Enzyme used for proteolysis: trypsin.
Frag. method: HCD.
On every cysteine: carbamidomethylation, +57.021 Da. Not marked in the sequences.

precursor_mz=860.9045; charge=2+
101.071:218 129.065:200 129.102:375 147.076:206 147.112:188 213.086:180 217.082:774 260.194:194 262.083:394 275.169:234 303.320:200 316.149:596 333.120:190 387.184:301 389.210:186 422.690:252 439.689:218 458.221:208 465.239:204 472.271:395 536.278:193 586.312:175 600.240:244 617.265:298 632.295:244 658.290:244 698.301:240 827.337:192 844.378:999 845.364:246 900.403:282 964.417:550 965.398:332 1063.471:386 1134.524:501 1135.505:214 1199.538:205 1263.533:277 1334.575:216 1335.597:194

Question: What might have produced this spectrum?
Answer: SEVAAEAVCAM[Oxidation]NPDLK
Probability correct: 90%
Other possibilities: none close

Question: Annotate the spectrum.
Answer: 147.112 is y1 | 260.194 is y2 | 472.271 is y4 | 586.312 is y5 | 964.417 is y8 | 1063.471 is y9 | 1134.524 is y10 | 632.295 is y11²⁺ | 1334.575 is y12 | 217.082 is b2 | 316.149 is b3 | 387.184 is b4 | 458.221 is b5 | 658.290 is b7 | 129.102 is y1-H2O | 333.120 is AM[Oxidation]N internal

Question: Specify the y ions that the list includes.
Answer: y1, y2, y4, y5, y8, y9, y10, y11 and y12.

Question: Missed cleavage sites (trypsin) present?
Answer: The peptide contains none.